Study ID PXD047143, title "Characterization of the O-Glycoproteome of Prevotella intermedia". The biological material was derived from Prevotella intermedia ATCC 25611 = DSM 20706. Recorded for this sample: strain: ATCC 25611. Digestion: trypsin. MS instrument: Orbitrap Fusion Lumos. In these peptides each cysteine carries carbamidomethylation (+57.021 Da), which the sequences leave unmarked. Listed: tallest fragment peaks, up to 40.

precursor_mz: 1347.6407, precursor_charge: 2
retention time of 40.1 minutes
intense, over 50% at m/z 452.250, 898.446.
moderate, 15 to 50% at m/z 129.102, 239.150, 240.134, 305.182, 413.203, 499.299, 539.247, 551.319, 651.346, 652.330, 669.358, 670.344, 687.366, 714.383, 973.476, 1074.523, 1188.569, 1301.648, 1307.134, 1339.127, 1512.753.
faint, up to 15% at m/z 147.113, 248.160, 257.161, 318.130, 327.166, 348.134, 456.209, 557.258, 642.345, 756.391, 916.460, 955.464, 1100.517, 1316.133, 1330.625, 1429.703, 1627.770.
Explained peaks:
  147.113 y1
  248.160 y2
  305.182 y3
  452.250 y4
  551.319 y5
  714.383 y6
  916.460 y7
  973.476 y8
  1074.523 y9
  1188.569 y10
  1301.648 y11
  1429.703 y12
  257.161 b2
  687.366 b6
  129.102 y1-H2O
  898.446 y7-H2O
  955.464 y8-H2O
  1512.753 y13-CH4SO
  1627.770 y14-CH4SO
  239.150 b2-H2O
  240.134 b2-NH3
  327.166 b3-NH3
  456.209 b4-NH3
  557.258 b5-NH3
  669.358 b6-H2O
  670.344 b6-NH3
  756.391 b7-H2O
  1100.517 b10-H2O
  1339.127 p-NH3²⁺
  318.130 int. SET
Likeliest peptide: QKSETISTQDM[+15.9949]QLNTGW[+15.9949]YVFGTK [strong]
Molecular formula: C117H180N30O41S | Theoretical neutral mass: 2693.2643 Da | Precursor neutral mass: 2693.267 Da